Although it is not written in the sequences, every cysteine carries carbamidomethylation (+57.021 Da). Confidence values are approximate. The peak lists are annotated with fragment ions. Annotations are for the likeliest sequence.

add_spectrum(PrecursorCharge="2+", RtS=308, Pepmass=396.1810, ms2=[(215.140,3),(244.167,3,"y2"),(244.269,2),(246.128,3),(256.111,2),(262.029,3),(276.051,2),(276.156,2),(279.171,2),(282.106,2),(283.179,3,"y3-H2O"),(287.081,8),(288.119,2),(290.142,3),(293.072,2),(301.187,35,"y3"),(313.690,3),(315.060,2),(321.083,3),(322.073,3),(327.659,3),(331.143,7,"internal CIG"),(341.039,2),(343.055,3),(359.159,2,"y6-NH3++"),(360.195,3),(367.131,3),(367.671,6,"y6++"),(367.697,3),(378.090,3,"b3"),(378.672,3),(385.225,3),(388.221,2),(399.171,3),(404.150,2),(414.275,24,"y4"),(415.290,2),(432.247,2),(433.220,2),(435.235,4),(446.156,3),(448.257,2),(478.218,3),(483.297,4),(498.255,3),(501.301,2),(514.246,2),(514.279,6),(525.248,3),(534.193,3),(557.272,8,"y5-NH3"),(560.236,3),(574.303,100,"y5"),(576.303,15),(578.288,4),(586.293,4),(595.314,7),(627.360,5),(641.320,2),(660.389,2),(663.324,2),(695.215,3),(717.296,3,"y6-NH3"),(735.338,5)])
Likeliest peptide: GCCIGPK
Conf.: confident
PTMs: only the fixed ones | Chemical formula: C31H54N10O10S2 | Explained intensity: 53% | Cleavages seen: 5 of 6 | Neutral mass: 790.347 Da

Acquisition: Taxonomy: Adineta vaga. Recorded for this sample: material: whole animal soluble protein extract. Proteins were cut into peptides with trypsin. Instrument: timsTOF Pro.